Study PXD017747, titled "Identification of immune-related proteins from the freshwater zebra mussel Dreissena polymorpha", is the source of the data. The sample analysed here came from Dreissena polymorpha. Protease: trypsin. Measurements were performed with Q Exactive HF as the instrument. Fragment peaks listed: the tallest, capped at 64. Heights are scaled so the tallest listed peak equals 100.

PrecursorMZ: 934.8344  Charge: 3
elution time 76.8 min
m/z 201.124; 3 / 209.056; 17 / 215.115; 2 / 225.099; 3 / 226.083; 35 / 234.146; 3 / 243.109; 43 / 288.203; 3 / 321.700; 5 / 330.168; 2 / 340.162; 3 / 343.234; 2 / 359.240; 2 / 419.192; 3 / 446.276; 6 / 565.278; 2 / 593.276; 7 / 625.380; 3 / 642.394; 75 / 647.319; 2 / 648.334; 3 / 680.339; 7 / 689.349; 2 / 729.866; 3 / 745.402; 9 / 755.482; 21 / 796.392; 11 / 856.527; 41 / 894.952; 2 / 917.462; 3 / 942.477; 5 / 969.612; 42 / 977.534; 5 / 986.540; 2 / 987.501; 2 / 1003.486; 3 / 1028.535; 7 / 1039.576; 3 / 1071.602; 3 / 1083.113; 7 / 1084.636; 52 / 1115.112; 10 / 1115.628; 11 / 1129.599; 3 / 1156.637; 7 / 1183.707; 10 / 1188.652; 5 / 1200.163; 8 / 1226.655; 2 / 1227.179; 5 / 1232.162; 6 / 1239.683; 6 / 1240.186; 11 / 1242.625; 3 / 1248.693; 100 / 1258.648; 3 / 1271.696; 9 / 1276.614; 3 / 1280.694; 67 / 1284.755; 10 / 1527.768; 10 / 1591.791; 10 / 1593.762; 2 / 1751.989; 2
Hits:
#1 NQPSFSGIRPSVTM(ox)TVDLTLPVSALR | 99%
Mods: oxidation on M14 | Chemical formula: C122H204N34O39S | Mass error: +2.4 ppm | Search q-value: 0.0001 | Observed mass: 2801.481 Da
What each peak is: 288.203 y2 | 359.240 y3 | 446.276 y4 | 642.394 y6 | 321.700 y6^2 | 755.482 y7 | 856.527 y8 | 969.612 y9 | 1084.636 y10 | 1183.707 y11 | 1284.755 y12 | 986.540 y18^2 | 1071.602 y20^2 | 1115.112 y21^2 | 1188.652 y22^2 | 1232.162 y23^2 | 1280.694 y24^2 | 243.109 b2 | 340.162 b3 | 987.501 b9 | 1751.989 y17-CH4SO | 977.534 y18-H2O^2 | 1083.113 y21-CH4SO^2 | 1200.163 y23-CH4SO^2 | 1248.693 y24-CH4SO^2 | 1271.696 y24-H2O^2 | 225.099 b2-H2O | 226.083 b2-NH3 | 215.115 a2 | 201.124 int. VT | 330.168 int. DLT | 419.192 int. PSFS